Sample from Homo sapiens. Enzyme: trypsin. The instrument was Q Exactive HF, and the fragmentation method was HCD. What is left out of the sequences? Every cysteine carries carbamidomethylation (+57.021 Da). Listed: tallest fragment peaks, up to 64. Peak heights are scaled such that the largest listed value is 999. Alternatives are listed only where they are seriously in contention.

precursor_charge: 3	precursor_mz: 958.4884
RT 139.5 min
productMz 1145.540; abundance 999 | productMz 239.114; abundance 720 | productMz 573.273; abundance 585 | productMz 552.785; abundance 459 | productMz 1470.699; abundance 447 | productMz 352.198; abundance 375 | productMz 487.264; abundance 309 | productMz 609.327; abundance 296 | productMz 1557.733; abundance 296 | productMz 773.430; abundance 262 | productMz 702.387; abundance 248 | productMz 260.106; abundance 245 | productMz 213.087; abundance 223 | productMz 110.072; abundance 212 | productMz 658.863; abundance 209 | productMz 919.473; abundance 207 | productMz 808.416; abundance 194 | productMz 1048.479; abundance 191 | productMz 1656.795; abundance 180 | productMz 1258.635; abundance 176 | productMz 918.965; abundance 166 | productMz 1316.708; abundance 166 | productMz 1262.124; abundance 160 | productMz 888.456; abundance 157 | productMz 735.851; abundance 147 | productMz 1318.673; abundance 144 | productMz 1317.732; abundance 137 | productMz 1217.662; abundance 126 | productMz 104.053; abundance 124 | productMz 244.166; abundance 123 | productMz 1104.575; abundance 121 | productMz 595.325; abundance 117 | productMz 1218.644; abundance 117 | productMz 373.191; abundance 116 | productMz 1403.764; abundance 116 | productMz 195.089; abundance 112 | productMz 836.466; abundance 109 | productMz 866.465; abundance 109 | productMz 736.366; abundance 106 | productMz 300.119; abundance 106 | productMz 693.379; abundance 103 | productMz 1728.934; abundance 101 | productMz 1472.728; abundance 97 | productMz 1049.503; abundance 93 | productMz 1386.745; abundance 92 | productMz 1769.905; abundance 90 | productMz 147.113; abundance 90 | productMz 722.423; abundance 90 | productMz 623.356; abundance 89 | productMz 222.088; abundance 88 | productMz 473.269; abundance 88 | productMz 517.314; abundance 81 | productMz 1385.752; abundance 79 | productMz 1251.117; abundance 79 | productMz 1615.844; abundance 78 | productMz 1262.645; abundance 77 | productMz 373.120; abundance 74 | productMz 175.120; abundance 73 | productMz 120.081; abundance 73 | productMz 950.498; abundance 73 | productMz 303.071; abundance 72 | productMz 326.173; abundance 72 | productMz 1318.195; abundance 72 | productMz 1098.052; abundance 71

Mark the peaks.
immonium M 104.053 | immonium H 110.072 | y1 175.120 | int. PD 213.087 | b2 239.114 | int. SPD 300.119 | int. PDL 326.173 | b3 352.198 | int. PCD 373.120 | b9++ 487.264 | y5 517.314 | b10++ 552.785 | y11++ 573.273 | b11++ 609.327 | b6 623.356 | b12++ 658.863 | b13-H2O++ 693.379 | y7 702.387 | b7 722.423 | y14++ 735.851 | y8 773.430 | b15++ 808.416 | b8 836.466 | y9 888.456 | y10 1048.479 | b10 1104.575 | y11 1145.540 | b11 1217.662 | y12 1258.635 | b12 1316.708 | y25++ 1318.195 | b13-H2O 1385.752 | b13-NH3 1386.745 | b13 1403.764 | y14 1470.699 | y15 1557.733 | b15 1615.844 | y16 1656.795 | b16 1728.934 | y17 1769.905

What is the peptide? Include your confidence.
THLSALVNHMIVSPDLPCDAGQGLTAR
Confidence in the match: 0.99

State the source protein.
Small G protein signaling modulator 1 (SGSM1, Q2NKQ1), residues 566 to 592.

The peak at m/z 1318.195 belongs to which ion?
The ion observed at m/z 1318.195 is y25++. It represents the last 25 residues (LSALVNHMIVSPDLPCDAGQGLTAR), charge 2+.

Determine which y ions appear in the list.
y1, y5, y7, y8, y9, y10, y11, y12, y14, y15, y16, y17 and y25.

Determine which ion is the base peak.
That peak, m/z 1145.540, is y11: the last 11 residues (PCDAGQGLTAR), charge 1+.